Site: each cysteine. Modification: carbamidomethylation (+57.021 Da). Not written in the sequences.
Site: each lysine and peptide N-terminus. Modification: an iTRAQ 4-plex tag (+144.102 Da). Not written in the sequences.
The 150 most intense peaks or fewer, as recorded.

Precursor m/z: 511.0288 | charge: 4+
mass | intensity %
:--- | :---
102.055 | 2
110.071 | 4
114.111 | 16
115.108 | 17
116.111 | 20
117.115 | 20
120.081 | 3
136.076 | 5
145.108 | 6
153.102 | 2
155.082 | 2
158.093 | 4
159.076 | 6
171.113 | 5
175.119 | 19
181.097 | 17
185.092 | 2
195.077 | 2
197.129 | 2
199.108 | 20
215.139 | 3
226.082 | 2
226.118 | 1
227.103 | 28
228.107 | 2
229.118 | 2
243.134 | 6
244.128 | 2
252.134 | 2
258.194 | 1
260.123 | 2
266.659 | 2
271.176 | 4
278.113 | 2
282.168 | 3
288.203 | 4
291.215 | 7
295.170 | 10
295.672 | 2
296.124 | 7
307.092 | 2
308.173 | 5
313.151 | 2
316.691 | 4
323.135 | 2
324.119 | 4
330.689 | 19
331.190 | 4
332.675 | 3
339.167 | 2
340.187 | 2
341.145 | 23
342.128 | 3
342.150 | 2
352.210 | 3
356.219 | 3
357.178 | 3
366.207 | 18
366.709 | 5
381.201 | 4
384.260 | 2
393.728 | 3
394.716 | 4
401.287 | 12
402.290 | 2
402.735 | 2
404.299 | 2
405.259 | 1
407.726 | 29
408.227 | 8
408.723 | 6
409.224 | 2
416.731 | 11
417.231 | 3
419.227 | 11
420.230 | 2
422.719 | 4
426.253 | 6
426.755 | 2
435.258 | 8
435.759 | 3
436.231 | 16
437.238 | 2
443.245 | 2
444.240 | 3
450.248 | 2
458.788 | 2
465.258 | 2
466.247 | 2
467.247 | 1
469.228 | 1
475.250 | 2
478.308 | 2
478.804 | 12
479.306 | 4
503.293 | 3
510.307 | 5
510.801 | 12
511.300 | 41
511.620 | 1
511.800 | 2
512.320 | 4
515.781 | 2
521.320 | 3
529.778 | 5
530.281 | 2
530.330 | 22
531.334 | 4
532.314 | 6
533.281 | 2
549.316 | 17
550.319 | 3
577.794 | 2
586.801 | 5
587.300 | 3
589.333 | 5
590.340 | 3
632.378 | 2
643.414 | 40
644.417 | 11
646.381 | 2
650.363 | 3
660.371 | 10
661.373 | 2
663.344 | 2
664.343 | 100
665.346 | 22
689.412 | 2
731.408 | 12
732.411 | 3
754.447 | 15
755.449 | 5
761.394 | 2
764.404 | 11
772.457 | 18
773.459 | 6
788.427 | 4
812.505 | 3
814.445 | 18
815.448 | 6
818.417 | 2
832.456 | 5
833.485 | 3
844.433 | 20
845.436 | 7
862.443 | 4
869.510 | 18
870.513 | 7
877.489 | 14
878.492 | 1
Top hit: HHLGAATPENPEIELLR
Conf.: 99%
Alternatives: none found
Elemental formula: C87[13C]3H145N26[15N]O27
Theoretical neutral mass: 2040.0874 Da
Precursor error: -0.6 ppm
Matched intensity: 59%
Bonds covered: 16 of 16
Protein: c-Myc-binding protein (Mycbp, Q9EQS3)
Residues the ladder does not order: none
Marked peaks:
643.414,y5
407.726,b7-H2O²⁺
227.103,internal-PE
341.145,internal-PEN
530.330,y4
116.111,tag reporter
199.108,internal-TP
117.115,tag reporter
175.119,y1
330.689,b5²⁺
366.207,b6²⁺
814.445,b7-H2O
772.457,y6
869.510,y7
181.097,internal-TP-H2O
115.108,tag reporter
114.111,tag reporter
754.447,y6-H2O
731.408,b6
401.287,y3
419.227,b2
416.731,b7²⁺
644.417,y5 13C
660.371,b5
295.170,b4²⁺
408.227,b7-H2O²⁺ 13C
435.258,y7²⁺
870.513,y7 13C
532.314,b3
145.108,cleaved tag
773.459,y6 13C
815.448,b7-H2O 13C
243.134,internal-EI
426.253,y7-H2O²⁺
755.449,y6-H2O 13C
832.456,b7
171.113,internal-LG
529.778,b9²⁺
366.709,b6²⁺ 13C
586.801,b10²⁺
589.333,b4
308.173,internal-HLG
271.176,y2-NH3
110.071,imm(H)
331.190,b5²⁺ 13C
288.203,y2
531.334,y4 13C
158.093,y1-NH3
512.320,y4-H2O
417.231,b7²⁺ 13C
282.168,b1
732.411,b6 13C
435.759,y7²⁺ 13C
590.340,b4 13C
356.219,internal-IEL
215.139,internal-EI-CO
587.300,b10²⁺ 13C
661.373,b5 13C
342.150,internal-PEN 13C
323.135,internal-PEN-H2O
402.290,y3 13C
384.260,y3-NH3
465.258,b8²⁺
228.107,internal-PE 13C
266.659,b3²⁺
340.187,internal-PEI
420.230,b2 13C
102.055,imm(E)
295.672,b4²⁺ 13C
426.755,y7-H2O²⁺ 13C
244.128,internal-AAT
632.378,a5
577.794,b10-H2O²⁺
530.281,b9²⁺ 13C
226.118,internal-AAT-H2O
469.228,internal-PEIE

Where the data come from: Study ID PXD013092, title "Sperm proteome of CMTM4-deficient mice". The sample comes from Mus musculus. enzyme=trypsin. Analysis was carried out on Q Exactive.